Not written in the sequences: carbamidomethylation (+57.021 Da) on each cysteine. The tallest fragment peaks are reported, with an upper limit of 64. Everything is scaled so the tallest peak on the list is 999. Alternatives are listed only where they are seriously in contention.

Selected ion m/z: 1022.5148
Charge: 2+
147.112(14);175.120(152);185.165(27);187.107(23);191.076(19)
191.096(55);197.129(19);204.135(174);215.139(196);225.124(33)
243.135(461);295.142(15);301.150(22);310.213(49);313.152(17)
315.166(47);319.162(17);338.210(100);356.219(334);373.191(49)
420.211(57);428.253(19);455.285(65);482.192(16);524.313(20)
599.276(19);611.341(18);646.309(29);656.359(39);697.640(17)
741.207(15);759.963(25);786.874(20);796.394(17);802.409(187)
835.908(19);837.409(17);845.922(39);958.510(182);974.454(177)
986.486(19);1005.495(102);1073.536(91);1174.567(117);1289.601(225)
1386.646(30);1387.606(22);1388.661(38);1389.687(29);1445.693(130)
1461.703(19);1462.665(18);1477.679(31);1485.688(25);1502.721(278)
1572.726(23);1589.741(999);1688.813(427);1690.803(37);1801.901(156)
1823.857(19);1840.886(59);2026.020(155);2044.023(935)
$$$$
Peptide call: ELIVSGGVDTVGDRPETDGK [very high]
Calculated monoisotopic mass: 2043.0120 Da; Bonds covered: 16 of 19; Organism: Streptomyces rimosus; Observed mass: 2043.015 Da; Stretches of unproven order: E1-L2, G12-D13, P15-E16
Annotation: 147.112: y1 +K, 204.135: y2 +G, 319.162: y3 +D, 420.211: y4 +T, 646.309: y6 +PE, 802.409: y7 +R, 974.454: y9 +GD, 1073.536: y10 +V, 1174.567: y11 +T, 1289.601: y12 +D, 1388.661: y13 +V, 1445.693: y14 +G, 1502.721: y15 +G, 1589.741: y16 +S, 1688.813: y17 +V, 1801.901: y18 +I, 243.135: b2 +EL, 356.219: b3 +I, 455.285: b4 +V, 656.359: b7 +SGG, 1840.886: b18, 187.107: y2-NH3, 301.150: y3-H2O, 1485.688: y15-NH3, 1572.726: y16-NH3, 786.874: y16-NH3(2+), 835.908: y17-H2O(2+), 225.124: b2-H2O, 338.210: b3-H2O, 524.313: b5-H2O, 1823.857: b18-NH3, 215.139: a2, 2044.023: p

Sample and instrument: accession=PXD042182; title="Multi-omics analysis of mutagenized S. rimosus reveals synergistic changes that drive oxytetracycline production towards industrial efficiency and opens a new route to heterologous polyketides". In terms of species, the sample is from Streptomyces rimosus subsp. rimosus. Experimental condition: material: cells. Digest: trypsin. Spectra were acquired on Q Exactive HF. Note that fragments of known charge are reported as if singly charged.